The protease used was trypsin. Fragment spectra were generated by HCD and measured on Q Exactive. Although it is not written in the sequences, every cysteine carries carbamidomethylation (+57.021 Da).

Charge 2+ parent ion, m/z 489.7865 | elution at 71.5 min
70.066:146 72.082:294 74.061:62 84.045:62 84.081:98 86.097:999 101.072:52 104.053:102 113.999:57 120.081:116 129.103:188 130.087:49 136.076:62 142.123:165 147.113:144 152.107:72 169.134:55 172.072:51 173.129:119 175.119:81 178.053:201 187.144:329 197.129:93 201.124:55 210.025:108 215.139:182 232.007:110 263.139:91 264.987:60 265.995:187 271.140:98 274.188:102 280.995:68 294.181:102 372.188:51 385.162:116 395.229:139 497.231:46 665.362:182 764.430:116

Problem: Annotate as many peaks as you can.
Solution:
147.113 → y1+
294.181 → y2+
395.229 → y3+
665.362 → y6+
764.430 → y7+
215.139 → b2+
129.103 → y1-H2O+
130.087 → y1-NH3+
197.129 → b2-H2O+
187.144 → a2+
172.072 → internal GN
173.129 → internal TV-CO
201.124 → internal TV
271.140 → internal VGN
372.188 → internal TVGN
72.082 → imm. V
74.061 → imm. T
84.081 → imm. K-NH3
86.097 → imm. L/I
120.081 → imm. F

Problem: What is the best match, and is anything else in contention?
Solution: LTVGNVTFK (firm)

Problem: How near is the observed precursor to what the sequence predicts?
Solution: Against the calculated m/z of 489.7846, the error is +3.9 ppm.

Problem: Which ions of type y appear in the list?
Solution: y1, y2, y3, y6 and y7.